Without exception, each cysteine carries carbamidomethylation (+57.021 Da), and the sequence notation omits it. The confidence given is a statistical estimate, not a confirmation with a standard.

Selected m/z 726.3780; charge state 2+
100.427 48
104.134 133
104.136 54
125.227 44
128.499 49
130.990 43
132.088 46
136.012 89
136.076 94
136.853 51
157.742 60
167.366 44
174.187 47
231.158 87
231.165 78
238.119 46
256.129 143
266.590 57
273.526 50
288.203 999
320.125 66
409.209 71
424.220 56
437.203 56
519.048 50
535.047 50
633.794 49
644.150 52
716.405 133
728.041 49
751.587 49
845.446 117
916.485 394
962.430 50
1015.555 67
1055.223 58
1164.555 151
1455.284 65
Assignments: {"136.076": "immonium Y", "256.129": "b3-H2O", "288.203": "y2", "409.209": "a4", "437.203": "b4", "716.405": "y7", "845.446": "y8", "916.485": "y9", "1015.555": "y10", "1164.555": "b12"}
Peptide candidates:
* VSSYVAEGGAKDIR (strong)
Molecular formula: C62H102N18O22; Calculated mass: 1450.7416 Da; Precursor error: -0.1 ppm; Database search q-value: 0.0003; Protein match: Aldehyde dehydrogenase family 16 member A1 (Aldh16a1, Q571I9); Protein positions: 554-567; Protein's organism: Mus musculus

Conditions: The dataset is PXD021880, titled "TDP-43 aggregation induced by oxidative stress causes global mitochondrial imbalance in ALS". The sample under study is from Mus musculus. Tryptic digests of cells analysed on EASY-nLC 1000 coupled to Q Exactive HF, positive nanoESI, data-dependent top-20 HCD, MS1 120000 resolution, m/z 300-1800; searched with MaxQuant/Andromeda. The enzyme used for digestion was trypsin. The measurements were made on Q Exactive HF. Peaks come from MaxQuant's processed lists, in which most multiply charged fragments are given as 1+.